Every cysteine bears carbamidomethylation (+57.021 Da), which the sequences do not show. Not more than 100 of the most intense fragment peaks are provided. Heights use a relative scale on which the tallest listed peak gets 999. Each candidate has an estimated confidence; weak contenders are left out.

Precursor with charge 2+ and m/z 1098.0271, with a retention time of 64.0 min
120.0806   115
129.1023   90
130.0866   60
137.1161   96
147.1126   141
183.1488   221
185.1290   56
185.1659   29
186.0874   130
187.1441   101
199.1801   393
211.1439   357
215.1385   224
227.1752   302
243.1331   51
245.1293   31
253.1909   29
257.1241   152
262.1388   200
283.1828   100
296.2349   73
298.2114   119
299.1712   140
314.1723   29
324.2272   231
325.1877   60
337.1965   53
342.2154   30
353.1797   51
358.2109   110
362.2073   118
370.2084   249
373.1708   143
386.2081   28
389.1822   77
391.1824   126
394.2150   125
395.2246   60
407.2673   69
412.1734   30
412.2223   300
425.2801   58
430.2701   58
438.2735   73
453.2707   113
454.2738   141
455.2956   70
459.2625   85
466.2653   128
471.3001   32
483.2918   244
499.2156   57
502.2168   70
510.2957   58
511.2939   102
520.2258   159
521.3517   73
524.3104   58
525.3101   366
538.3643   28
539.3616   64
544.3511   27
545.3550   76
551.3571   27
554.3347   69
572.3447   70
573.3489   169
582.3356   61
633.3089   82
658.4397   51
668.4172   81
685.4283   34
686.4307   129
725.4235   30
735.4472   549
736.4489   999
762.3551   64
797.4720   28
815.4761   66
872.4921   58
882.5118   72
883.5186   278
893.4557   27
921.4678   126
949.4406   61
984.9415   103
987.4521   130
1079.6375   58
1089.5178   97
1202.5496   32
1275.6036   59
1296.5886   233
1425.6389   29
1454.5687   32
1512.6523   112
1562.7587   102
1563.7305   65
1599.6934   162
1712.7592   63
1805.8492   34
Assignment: IIANALSSEPACLAEIEEDK + a sodium ion in place of a proton (+21.982 Da) (site open)
Assignment confidence: highly likely
Protein's organism: Homo sapiens
Fragment assignments:
- 147.1126: y(1) +K
- 262.1388: y(2) +D
- 391.1824: y(3) +E
- 520.2258: y(4) +E
- 633.3089: y(5) +I
- 762.3551: y(6) +E
- 1425.6389: y(12)
- 1512.6523: y(13) +S
- 1599.6934: y(14) +S
- 1712.7592: y(15) +L
- 949.4406: y(17)++ +NA
- 984.9415: y(18)++ +A
- 227.1752: b(2) +II
- 298.2114: b(3) +A
- 483.2918: b(5) +NA
- 921.4678: b(9)
- 1562.7587: b(15)
- 129.1023: y(1)-H2O
- 130.0866: y(1)-NH3
- 373.1708: y(3)-H2O
- 502.2168: y(4)-H2O
- 395.2246: b(4)-NH3
- 466.2653: b(5)-NH3
- 199.1801: a(2)
- 455.2956: a(5)
- 1089.5178: parent-NH3++
- 257.1241: internal-ANA
- 299.1712: internal-IAN
- 314.1723: internal-LAE
- 370.2084: internal-IANA

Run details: The sample is from Homo sapiens. Experimental condition: strain: HEK293T; material: nuclear extract pull-down; extract: mononucleosome pull-down, in-gel digest; bait: H2AK119ub1 mononucleosome and unmodified H2A mononucleosome mixed. The peptides come from proteins digested with trypsin. Which instrument and fragmentation? Q Exactive and HCD.